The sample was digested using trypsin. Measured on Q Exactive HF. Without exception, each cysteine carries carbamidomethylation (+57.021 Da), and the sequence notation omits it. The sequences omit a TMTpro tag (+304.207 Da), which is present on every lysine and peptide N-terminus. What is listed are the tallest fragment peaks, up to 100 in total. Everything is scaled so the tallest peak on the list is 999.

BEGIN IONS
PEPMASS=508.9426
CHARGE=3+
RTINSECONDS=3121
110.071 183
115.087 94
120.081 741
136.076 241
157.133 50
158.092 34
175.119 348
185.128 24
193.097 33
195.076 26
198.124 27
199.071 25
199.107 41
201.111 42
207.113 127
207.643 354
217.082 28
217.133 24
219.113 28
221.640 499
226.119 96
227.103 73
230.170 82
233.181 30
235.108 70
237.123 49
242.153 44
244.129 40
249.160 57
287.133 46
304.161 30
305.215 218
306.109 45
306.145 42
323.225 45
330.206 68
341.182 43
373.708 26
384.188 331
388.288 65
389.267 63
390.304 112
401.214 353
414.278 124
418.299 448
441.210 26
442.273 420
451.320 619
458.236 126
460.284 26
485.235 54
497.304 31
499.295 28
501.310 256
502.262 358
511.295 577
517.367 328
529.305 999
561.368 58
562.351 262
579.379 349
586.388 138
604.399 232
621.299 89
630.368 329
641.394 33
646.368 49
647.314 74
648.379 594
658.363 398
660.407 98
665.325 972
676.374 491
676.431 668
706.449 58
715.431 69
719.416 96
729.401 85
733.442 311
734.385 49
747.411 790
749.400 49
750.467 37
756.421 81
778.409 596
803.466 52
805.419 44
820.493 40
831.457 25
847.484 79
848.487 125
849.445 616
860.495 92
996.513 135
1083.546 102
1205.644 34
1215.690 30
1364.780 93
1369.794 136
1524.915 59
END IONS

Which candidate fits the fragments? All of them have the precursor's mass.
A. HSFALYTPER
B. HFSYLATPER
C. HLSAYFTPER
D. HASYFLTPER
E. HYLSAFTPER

A: HSFALYTPER.

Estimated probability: 99%
Fragment matches: 110.071 (imm(H)), 120.081 (imm(F)), 136.076 (imm(Y)), 157.133 (AL-28 internal), 158.092 (y1-17), 175.119 (y1), 185.128 (AL internal), 199.107 (TP internal), 201.111 (y3(2+)), 207.113 (SF-28 internal), 219.113 (FA internal), 221.640 (b1(2+)), 227.103 (PE internal), 235.108 (SF internal), 287.133 (y2-17), 304.161 (y2), 305.215 (tag ion), 306.145 (SFA internal), 384.188 (y3-17), 401.214 (y3), 414.278 (a1), 442.273 (b1), 485.235 (y4-17), 501.310 (a2), 502.262 (y4), 511.295 (b2-18), 529.305 (b2), 647.314 (y5-18), 648.379 (a3), 658.363 (b3-18), 665.325 (y5), 676.374 (b3), 719.416 (a4), 729.401 (b4-18), 747.411 (b4), 778.409 (y6), 849.445 (y7), 860.495 (b5), 996.513 (y8), 1083.546 (y9)
Likely also present: IVSENPQK (3+), giving 451.320 (y1), 517.367 (b2), 579.379 (y2), 604.399 (b3), 676.431 (y3), 733.442 (b4), 847.484 (b5)